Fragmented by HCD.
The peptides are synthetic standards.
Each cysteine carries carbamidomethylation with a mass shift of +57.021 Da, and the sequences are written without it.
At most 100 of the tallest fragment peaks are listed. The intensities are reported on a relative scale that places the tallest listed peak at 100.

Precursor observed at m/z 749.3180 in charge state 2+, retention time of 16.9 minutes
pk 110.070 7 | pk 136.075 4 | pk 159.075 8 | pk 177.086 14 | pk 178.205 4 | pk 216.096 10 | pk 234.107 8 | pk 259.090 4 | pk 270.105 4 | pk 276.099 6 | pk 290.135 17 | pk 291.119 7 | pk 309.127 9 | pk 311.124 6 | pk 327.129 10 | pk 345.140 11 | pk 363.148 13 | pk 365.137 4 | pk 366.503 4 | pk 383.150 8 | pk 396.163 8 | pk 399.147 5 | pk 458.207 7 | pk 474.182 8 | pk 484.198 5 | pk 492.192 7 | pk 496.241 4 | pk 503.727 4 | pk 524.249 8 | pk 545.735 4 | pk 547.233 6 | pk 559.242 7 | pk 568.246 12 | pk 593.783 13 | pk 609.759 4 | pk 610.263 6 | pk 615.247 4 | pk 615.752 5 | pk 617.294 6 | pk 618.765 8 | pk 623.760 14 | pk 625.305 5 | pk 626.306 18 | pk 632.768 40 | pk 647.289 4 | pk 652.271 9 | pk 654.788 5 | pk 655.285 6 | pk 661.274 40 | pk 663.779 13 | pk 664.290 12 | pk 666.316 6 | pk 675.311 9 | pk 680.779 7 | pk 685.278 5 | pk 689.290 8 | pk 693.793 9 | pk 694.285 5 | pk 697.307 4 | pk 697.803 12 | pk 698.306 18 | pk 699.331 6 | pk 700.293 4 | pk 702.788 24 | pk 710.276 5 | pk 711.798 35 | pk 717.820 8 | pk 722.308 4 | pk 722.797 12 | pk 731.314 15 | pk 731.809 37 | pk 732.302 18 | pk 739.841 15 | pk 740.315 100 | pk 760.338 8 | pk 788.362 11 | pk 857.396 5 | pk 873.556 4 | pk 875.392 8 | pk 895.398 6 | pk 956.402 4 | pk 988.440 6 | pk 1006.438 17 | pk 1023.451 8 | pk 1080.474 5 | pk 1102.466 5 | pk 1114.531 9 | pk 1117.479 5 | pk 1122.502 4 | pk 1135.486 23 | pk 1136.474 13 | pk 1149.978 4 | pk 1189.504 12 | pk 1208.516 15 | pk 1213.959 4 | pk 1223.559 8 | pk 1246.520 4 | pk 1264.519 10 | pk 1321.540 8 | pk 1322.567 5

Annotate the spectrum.
y2+ (177.086); y3+ (234.107); y4+ (363.148); y5+ (492.192); y7+ (710.276); y10+ (1102.466); y11+ (1189.504); y12++ (663.779); b3+ (309.127); b4+ (396.163); b5+ (524.249); b6+ (625.305); b7+ (788.362); b8+ (875.392); b9+ (1006.438); b9++ (503.727); b10+ (1135.486); b10++ (568.246); b11+ (1264.519); b11++ (632.768); b12+ (1321.540); b12++ (661.274); b13++ (711.798); y2-H2O+ (159.075); y3-H2O+ (216.096); y4-H2O+ (345.140); y5-H2O+ (474.182); y12-H2O++ (654.788); y12-NH3++ (655.285); b3-H2O+ (291.119); b8-H2O+ (857.396); b9-H2O+ (988.440); b10-H2O+ (1117.479); b10-H2O++ (559.242); b11-H2O+ (1246.520); b11-H2O++ (623.760); b12-H2O++ (652.271); b13-H2O++ (702.788); p-H2O++ (740.315); int EE (259.090); imm. H (110.070); imm. Y (136.075)

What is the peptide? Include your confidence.
GNHSKTYSMEEGTG
Est. probability: 0.99

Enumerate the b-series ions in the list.
b3, b4, b5, b6, b7, b8, b9, b10, b11, b12 and b13.

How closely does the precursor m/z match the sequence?
m/z calculated: 749.3174. Resulting error: +0.9 ppm.

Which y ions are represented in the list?
y2, y3, y4, y5, y7, y10, y11 and y12.

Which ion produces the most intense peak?
The m/z 740.315 peak is p-H2O++, meaning the whole peptide after loss of water.